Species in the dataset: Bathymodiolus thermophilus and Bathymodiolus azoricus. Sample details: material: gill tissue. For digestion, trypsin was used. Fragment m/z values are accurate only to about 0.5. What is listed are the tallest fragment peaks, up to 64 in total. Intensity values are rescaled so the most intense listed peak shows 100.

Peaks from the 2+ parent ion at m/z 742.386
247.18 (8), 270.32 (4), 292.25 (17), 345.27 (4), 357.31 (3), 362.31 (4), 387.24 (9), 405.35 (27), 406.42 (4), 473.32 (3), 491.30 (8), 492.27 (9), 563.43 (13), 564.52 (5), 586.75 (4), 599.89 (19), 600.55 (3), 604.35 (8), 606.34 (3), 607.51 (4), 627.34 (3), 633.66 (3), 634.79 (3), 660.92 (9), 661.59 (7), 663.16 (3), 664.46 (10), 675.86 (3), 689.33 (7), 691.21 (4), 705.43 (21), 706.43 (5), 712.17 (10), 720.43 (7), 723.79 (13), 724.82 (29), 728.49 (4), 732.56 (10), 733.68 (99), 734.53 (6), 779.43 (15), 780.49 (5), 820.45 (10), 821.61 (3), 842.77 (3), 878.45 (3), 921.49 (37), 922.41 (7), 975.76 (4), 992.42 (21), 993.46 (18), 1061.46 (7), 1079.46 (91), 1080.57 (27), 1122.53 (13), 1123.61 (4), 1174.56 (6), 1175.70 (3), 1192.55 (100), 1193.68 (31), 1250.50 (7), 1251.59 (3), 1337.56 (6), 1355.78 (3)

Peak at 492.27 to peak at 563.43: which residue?
With a residue mass of 71.04, alanine (A) matches the gap of 71.16.

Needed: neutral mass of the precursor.
1482.757 Da. Working: subtract the proton mass 1.00728 from the m/z, then multiply by 2.

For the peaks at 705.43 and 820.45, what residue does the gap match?
The difference is 115.02, which corresponds to aspartate (D), residue mass 115.03.

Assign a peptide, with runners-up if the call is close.
YKISATDTIEQSK
Reliability: confident

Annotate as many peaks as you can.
{"y11+": 1192.55, "precursor-H2O++": 733.68, "y10+": 1079.46, "y8+": 921.49, "y11+ M+1": 1193.68, "b3+": 405.35, "y10+ M+1": 1080.57, "y9+": 992.42, "y6+": 705.43, "b2+": 292.25, "b7+": 779.43, "b10+": 1122.53, "b5+": 563.43, "y7+": 820.45, "b6+": 664.46, "b3-H2O+": 387.24, "y12++": 660.92, "b4+": 492.27, "y4+": 491.30, "y5+": 604.35, "b11+": 1250.50, "y10-H2O+": 1061.46, "y8+ M+1": 922.41, "b12+": 1337.56, "y11-H2O+": 1174.56, "y6+ M+1": 706.43, "b5+ M+1": 564.52, "b7+ M+1": 780.49, "b10+ M+1": 1123.61, "y3+": 362.31, "b3+ M+1": 406.42, "y3-NH3+": 345.27, "b11+ M+1": 1251.59, "y7+ M+1": 821.61, "y4-H2O+": 473.32}